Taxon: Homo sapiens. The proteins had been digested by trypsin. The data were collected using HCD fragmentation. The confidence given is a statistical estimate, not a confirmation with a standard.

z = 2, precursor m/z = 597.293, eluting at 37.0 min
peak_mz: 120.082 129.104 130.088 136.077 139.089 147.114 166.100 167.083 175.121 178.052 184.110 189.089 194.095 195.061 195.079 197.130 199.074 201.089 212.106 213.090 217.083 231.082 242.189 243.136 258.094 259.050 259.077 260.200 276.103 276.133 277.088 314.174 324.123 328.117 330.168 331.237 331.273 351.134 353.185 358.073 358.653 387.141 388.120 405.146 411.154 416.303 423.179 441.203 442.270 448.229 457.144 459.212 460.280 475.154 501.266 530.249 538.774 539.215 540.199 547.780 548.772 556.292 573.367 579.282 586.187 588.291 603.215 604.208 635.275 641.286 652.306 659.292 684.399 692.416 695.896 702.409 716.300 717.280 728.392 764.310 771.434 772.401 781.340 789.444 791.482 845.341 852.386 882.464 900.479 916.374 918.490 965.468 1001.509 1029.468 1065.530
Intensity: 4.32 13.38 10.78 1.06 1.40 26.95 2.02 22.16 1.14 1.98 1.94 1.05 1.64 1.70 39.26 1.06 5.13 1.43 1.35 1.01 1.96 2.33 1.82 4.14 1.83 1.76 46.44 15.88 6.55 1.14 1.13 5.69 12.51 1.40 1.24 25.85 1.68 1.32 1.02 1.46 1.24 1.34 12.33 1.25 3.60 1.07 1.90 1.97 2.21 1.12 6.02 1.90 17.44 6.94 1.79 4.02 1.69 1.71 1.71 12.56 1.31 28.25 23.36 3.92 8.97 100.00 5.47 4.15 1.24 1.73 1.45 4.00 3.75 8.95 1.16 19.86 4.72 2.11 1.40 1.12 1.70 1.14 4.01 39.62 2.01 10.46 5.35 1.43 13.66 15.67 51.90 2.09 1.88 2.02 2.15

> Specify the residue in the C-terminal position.
Residue: lysine (K).

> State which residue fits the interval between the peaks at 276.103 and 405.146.
The two peaks differ by 129.043; this matches glutamate (E), residue mass 129.043.

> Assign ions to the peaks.
y1-H2O: 129.10
y1-NH3: 130.09
y1: 147.11
int. ES-CO: 189.09
int. ES-H2O: 199.07
int. EA: 201.09
b2-CH4SO: 212.11
int. ES: 217.08
y2-H2O: 242.19
int. EL: 243.14
b2-H2O: 258.09
b2-NH3: 259.08
y2: 260.20
b2: 276.10
int. M[Oxidation]E: 277.09
int. LEA: 314.17
int. SEL: 330.17
y3: 331.24
b3-H2O: 387.14
b3-NH3: 388.12
b3: 405.15
y4-H2O: 442.27
int. ESEL: 459.21
y4: 460.28
b4-NH3: 475.15
y5: 573.37
precursor-H2O^2: 588.29
b5-H2O: 603.22
y6-H2O: 684.40
y6: 702.41
b6-H2O: 716.30
b6-NH3: 717.28
y7-H2O: 771.43
y7: 789.44
b7-H2O: 845.34
y8-H2O: 900.48
b8-H2O: 916.37
y8: 918.49
b9-H2O: 1029.47
y9: 1065.53

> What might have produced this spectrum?
QM[Oxidation]ESELEALK
Probability correct: 0.99

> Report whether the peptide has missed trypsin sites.
No, none.

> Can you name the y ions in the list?
y1, y2, y3, y4, y5, y6, y7, y8 and y9.

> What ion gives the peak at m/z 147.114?
What appears at m/z 147.114 is y1, namely the last residue (K), charge 1+.

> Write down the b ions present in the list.
b2 and b3.